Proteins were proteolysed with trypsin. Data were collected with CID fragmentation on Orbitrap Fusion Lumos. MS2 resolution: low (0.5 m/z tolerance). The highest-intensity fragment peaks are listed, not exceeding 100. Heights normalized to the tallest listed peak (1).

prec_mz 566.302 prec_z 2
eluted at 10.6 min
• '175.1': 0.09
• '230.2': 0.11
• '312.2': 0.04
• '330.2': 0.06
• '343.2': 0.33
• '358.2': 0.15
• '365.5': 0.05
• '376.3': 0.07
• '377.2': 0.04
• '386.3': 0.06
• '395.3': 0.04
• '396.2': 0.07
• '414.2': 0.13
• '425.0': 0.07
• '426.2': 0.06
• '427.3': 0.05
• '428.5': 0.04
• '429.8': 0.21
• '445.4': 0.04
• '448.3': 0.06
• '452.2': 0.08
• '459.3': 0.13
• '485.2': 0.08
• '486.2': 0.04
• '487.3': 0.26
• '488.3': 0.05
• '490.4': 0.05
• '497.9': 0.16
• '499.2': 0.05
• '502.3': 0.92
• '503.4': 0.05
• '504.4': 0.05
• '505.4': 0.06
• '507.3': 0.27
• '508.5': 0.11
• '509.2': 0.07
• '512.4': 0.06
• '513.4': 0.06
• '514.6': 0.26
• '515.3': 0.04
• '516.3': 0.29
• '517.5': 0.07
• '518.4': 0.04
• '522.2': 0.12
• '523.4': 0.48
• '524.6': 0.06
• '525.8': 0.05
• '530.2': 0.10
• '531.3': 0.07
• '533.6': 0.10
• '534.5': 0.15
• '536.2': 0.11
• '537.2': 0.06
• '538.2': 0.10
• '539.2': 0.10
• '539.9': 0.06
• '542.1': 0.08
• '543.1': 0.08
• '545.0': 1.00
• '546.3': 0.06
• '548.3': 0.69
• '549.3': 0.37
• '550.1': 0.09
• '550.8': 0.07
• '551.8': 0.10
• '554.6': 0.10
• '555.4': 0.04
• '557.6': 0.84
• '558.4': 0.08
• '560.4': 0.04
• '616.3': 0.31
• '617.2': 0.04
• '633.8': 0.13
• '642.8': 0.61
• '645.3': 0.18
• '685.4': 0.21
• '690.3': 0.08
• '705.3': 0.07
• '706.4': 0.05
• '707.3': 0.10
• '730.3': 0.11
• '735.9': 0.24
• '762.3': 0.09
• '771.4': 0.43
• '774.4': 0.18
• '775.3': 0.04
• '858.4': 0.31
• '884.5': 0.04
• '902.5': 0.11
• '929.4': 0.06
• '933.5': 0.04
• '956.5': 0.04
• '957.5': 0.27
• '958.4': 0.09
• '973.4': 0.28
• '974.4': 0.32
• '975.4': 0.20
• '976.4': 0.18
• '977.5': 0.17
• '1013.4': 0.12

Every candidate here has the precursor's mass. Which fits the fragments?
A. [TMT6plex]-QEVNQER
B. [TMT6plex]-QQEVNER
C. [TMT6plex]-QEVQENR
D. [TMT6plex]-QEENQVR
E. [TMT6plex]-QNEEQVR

D fits best. b and y ions that find a matching peak: 7 for A, 6 for B, 7 for C, 10 for D and 8 for E.

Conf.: 98%
Fragment matches:
  175.1 y1+
  516.3 y4+
  645.3 y5+
  774.4 y6+
  358.2 b1+
  487.3 b2+
  616.3 b3+
  730.3 b4+
  858.4 b5+
  957.5 b6+
  330.2 a1+
  459.3 a2+
  557.6 precursor-H2O++
  488.3 b2+ M+1
  517.5 y4+ M+1
  617.2 b3+ M+1
  775.3 y6+ M+1
  958.4 b6+ M+1